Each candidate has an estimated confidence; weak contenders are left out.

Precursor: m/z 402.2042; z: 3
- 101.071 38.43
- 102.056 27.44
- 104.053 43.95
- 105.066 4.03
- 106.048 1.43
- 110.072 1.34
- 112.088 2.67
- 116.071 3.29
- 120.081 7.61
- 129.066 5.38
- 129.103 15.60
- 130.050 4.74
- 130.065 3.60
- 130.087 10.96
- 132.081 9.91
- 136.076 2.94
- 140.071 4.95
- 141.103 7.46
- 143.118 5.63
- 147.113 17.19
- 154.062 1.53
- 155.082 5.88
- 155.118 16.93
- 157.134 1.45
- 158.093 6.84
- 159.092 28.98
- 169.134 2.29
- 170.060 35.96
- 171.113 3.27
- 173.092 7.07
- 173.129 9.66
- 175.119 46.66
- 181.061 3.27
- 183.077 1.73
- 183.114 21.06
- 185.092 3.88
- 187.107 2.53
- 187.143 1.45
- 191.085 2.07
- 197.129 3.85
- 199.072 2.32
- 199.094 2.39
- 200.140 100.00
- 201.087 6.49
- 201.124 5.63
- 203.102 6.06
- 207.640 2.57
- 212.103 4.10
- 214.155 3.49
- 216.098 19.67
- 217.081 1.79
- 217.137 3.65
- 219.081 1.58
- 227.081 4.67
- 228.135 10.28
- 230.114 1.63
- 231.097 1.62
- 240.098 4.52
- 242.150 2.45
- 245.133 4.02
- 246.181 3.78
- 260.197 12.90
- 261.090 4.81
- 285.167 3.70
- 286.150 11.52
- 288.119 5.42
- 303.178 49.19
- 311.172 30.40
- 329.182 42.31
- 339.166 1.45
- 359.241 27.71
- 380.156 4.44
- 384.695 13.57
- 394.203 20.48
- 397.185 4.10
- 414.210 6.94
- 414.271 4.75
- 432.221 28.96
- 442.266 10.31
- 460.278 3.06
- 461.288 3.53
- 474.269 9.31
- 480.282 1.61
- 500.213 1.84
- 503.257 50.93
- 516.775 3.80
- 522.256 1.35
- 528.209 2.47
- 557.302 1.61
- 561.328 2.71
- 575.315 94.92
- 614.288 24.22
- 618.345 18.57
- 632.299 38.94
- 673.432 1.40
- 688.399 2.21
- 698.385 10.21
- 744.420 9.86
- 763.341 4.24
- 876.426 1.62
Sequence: ISQLMEAEQR
Confidence in the match: 99%
Monoisotopic mass: 1203.5918 Da
Explained intensity: 43%
Cleavages seen: 8 of 9
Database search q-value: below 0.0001
Source protein: UPF0342 protein YheA (yheA, O07542)
Position in protein: 83-92
Taxon: Bacillus subtilis
Neutral mass: 1203.591 Da
Labelled peaks:
- 175.119: y(1) +R
- 303.178: y(2) +Q
- 432.221: y(3) +E
- 503.257: y(4) +A
- 632.299: y(5) +E
- 763.341: y(6) +M
- 876.426: y(7) +L
- 201.124: b(2) +IS
- 329.182: b(3) +Q
- 442.266: b(4) +L
- 158.093: y(1)-NH3
- 285.167: y(2)-H2O
- 286.150: y(2)-NH3
- 414.210: y(3)-H2O
- 614.288: y(5)-H2O
- 183.114: b(2)-H2O
- 311.172: b(3)-H2O
- 173.129: a(2)
- 414.271: a(4)
- 101.071: immonium Q
- 102.056: immonium E
- 104.053: immonium M
- 112.088: immonium R-NH3

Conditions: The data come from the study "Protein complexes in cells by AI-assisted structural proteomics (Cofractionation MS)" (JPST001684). Sampled organism(s): Bacillus subtilis subsp. subtilis str. 168. Conditions of this sample: strain: 168. Protease used: trypsin. The instrument in this experiment was Q Exactive.